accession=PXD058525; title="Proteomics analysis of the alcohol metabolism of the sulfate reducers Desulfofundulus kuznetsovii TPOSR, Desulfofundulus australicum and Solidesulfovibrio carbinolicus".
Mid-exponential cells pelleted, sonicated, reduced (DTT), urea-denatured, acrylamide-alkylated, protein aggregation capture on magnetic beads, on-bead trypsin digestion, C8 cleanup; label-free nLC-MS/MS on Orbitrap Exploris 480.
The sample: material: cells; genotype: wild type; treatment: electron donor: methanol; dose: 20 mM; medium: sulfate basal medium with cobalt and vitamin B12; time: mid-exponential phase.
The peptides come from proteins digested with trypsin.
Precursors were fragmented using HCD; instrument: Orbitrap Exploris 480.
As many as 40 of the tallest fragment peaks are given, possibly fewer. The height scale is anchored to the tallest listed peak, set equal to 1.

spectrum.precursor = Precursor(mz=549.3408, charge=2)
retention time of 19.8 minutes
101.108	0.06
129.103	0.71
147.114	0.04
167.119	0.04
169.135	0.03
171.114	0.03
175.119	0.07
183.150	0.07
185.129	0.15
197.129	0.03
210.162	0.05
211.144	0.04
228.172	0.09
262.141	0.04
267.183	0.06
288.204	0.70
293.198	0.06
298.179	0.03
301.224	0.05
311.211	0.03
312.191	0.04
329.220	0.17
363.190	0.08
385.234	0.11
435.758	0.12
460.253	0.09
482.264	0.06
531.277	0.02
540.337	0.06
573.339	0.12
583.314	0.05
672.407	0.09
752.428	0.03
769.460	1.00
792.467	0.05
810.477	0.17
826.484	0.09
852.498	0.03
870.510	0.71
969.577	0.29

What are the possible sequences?
KVTPVLGDIR
Estimated probability: 99%

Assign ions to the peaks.
ion	m/z
a1	101.108
internal-PV-CO	169.135
internal-LG	171.114
y1	175.119
internal-PV	197.129
b2-H2O	210.162
b2-NH3	211.144
b2	228.172
y2	288.204
internal-VTP	298.179
a3	301.224
b3-H2O	311.211
b3-NH3	312.191
b3	329.220
y7 2+	385.234
y8 2+	435.758
y4	460.253
internal-PVLGD	482.264
precursor-H2O 2+	540.337
y5	573.339
y6	672.407
y7-NH3	752.428
y7	769.460
b8-H2O	792.467
b8	810.477
y8-H2O	852.498
y8	870.510
y9	969.577

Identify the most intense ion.
The annotation at m/z 769.460 is y7, which stands for the last 7 residues (PVLGDIR), charge 1+.

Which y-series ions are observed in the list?
y1, y2, y4, y5, y6, y7, y8 and y9.

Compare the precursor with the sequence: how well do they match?
Calc. m/z 549.3375, error +6.0 ppm.